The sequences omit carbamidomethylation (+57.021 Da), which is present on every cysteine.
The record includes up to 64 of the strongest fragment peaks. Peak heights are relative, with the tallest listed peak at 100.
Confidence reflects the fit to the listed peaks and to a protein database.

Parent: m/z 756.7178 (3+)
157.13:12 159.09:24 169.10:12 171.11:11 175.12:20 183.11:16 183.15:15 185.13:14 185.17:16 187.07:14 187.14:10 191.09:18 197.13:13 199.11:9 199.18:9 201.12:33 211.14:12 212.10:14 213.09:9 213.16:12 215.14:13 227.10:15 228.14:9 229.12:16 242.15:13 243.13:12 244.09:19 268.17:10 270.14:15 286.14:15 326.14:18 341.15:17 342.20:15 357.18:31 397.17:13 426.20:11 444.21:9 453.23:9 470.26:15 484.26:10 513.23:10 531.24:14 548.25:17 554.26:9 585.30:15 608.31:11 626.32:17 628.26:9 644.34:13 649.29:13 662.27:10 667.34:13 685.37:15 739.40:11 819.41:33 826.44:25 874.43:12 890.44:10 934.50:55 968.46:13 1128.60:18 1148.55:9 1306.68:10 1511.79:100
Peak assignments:
  819.41 y7
  826.44 y8-CH4SO
  159.09 immonium W
  175.12 y1
  548.25 y4
  585.30 y5-CH4SO
  649.29 y5
  215.14 b2
  197.13 b2-H2O
  968.46 b8
  484.26 y4-CH4SO
  187.14 a2
  890.44 y8
  268.17 b3-H2O
  1148.55 b10-H2O
Proposed peptide: LTAGWFYEPTVLAGITPEM(ox)R
ID confidence: 90%
Calculated monoisotopic mass: 2267.1296 Da
Matched intensity: 23%
Cleavages seen: 7 of 19
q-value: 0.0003
Protein match: Succinate-semialdehyde dehydrogenase (NADP(+)) 1 (gabD1, A0ABY3YVQ3)
Position in protein: 343-362
Species: Streptomyces rimosus
Observed mass: 2267.132 Da

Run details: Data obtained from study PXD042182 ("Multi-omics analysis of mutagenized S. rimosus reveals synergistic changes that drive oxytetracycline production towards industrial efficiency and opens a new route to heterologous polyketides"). Source organism: Streptomyces rimosus subsp. rimosus. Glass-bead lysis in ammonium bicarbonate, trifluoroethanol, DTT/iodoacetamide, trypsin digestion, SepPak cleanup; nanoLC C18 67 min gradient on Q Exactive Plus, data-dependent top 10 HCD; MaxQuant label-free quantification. The protein sample was treated with trypsin for digestion. Peaks come from MaxQuant's processed lists, in which most multiply charged fragments are given as 1+.